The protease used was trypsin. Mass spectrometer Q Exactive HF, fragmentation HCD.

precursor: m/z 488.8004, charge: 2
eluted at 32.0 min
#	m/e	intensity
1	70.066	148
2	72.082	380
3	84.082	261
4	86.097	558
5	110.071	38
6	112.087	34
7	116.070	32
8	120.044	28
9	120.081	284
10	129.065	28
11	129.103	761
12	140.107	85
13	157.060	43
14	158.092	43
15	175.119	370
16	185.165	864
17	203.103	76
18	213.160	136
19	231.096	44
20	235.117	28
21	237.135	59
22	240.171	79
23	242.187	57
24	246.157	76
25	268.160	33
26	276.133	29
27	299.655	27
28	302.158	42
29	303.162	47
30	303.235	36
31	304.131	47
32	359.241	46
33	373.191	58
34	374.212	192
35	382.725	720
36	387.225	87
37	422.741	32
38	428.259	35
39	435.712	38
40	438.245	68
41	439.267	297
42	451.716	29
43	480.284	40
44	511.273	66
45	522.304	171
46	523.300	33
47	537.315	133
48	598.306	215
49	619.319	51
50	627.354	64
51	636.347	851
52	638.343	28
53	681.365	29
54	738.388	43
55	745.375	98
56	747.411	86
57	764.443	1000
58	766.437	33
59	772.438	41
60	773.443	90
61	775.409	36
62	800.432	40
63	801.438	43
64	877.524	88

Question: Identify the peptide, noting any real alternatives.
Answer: VIKNYK(+56.03)R [probable]

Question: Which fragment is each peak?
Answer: 72.08 [immonium V], 84.08 [immonium K-NH3], 86.10 [immonium L/I], 112.09 [immonium R-NH3], 158.09 [y1-NH3], 175.12 [y1], 185.17 [a2], 213.16 [b2], 242.19 [int IK], 359.24 [y2], 374.21 [y5-NH3 2+], 382.73 [y5 2+], 439.27 [y6 2+], 480.28 [prec-NH3 2+], 522.30 [y3], 619.32 [y4-NH3], 636.35 [y4], 747.41 [y5-NH3], 764.44 [y5], 877.52 [y6]

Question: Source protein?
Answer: Melanoma-associated antigen 4 (MAGEA4, P43358), residues 140 to 146 (other genes whose proteins hold it: 1).

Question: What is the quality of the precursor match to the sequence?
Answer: Compared with the calculated m/z (488.8006), the error amounts to -0.3 ppm.